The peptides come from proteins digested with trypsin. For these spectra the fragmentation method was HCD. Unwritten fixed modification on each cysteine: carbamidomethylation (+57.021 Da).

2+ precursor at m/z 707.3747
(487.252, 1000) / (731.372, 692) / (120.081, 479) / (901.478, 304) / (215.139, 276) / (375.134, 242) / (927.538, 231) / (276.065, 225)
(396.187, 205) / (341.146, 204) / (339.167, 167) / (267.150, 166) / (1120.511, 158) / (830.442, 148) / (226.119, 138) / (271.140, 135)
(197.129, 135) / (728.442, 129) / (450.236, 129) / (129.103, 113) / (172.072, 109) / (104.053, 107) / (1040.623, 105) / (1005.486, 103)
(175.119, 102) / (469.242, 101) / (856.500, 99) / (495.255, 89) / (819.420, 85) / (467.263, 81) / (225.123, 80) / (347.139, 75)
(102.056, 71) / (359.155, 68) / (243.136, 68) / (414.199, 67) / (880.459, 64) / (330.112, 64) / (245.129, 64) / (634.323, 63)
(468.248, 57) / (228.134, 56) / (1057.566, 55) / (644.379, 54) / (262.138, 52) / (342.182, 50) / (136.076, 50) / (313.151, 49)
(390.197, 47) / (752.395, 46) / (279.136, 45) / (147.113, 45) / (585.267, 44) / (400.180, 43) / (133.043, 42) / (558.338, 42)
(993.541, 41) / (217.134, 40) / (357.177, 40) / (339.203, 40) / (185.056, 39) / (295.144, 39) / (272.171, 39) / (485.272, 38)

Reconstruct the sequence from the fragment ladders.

Precursor at m/z 707.3747 and 2+, hence neutral mass 1412.735 Da.

y series, read from the C-terminus, starting from water plus a proton (19.018):
y1 147.113: +128.095 = K
y2 262.138: +115.025 = D
y ion 390.197: +128.059 = possibly Q, or A + G
y ion 487.252: +97.055 = P
y ion 634.323: +147.071 = F
y ion 731.372: +97.049 = P
y ion 830.442: +99.070 = V
y ion 901.478: +71.036 = A
y ion 1057.566: +156.088 = possibly R, or G + V
Spacing between the final y ion and MH+: 356.18 = a stretch of undetermined residues

The b ions, taken from the N-terminus, build up from a proton (1.007):
b2 243.136: +242.129 = possibly E + L/I, or K + N
b3 357.177: +114.041 = N
b4 414.199: +57.022 = G

Across the two ladders, b 414.199 to the complement of y 901.478: 99.07 = V

Putting the steps together: (242.129 Da)NGVAVPFP(128.059 Da)DK. This is not a full sequence.

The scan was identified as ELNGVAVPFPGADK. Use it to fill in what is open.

Gap 242.129 -> EL (242.127)
Gap 128.059 -> GA (128.059)
Whole peptide: calculated 1412.730 Da, measured 1412.735.

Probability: 99%
Assignments:
147.113: y(1)
262.138: y(2)
390.197: y(4)
487.252: y(5)
634.323: y(6)
731.372: y(7)
830.442: y(8)
901.478: y(9)
1057.566: y(11)
243.136: b(2)
357.177: b(3)
414.199: b(4)
129.103: y(1)-H2O
469.242: y(5)-H2O
225.123: b(2)-H2O
339.167: b(3)-H2O
396.187: b(4)-H2O
495.255: b(5)-H2O
102.056: a(1)
215.139: a(2)
172.072: internal NG
197.129: internal VP
217.134: internal PF-CO
226.119: internal PGA
228.134: internal LN
245.129: internal PF
271.140: internal NGV
341.146: internal PGAD
342.182: internal PFP
585.267: internal PFPGAD
120.081: imm(F)
Likely co-fragmented peptide: CDVIAQGIIQAAR (2+), giving y(1) 175.119, b(2) 276.065, b(3) 375.134, y(5) 558.338, y(7) 728.442, y(8) 856.500, y(9) 927.538, y(10) 1040.623